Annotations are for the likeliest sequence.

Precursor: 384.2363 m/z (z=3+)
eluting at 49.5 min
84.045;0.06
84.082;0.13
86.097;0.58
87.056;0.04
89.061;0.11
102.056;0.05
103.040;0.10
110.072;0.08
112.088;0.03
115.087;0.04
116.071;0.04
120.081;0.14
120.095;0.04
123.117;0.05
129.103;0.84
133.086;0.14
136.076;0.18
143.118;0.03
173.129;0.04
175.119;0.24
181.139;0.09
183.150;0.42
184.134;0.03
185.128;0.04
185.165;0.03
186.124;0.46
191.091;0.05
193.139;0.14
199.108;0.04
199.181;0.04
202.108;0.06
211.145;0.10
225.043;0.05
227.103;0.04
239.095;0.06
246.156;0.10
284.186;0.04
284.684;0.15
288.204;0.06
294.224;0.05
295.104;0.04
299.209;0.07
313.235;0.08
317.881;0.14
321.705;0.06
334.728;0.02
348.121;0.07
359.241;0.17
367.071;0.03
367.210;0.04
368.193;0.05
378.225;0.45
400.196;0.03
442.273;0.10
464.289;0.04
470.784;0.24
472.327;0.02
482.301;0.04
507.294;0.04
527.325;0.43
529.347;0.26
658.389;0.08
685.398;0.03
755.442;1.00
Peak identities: Imm-E-H2O 84.05 | Imm-K-NH3 84.08 | Imm-L/I 86.10 | Imm-E 102.06 | Imm-R-NH3 112.09 | y1 175.12 | a2 183.15 | internal-LA 185.13 | internal-GK 186.12 | internal-PE-CO 199.11 | b2 211.15 | internal-PE 227.10 | y2 246.16 | internal-LGK 299.21 | y3 359.24 | y7²⁺ 378.23 | y8²⁺ 442.27 | y9²⁺ 470.78 | y4 472.33 | y10²⁺ 527.33 | y5 529.35 | y6 658.39 | y7 755.44
Candidate: PLGKPEGLLAR
Match confidence: 99%
Modifications: none; Explained intensity: 60%; Backbone bonds with an ion: 10 of 10; Order not fixed by the main ion series: none

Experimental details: The sample was taken from Homo sapiens. Conditions of this sample: strain: U2OS; material: cells; time: 2 h; extract: TiO2 phosphopeptide enrichment; method: SILAC; Q Exactive; fraction: TiO2 round 1, SCX fraction 05. The fragments were produced by HCD.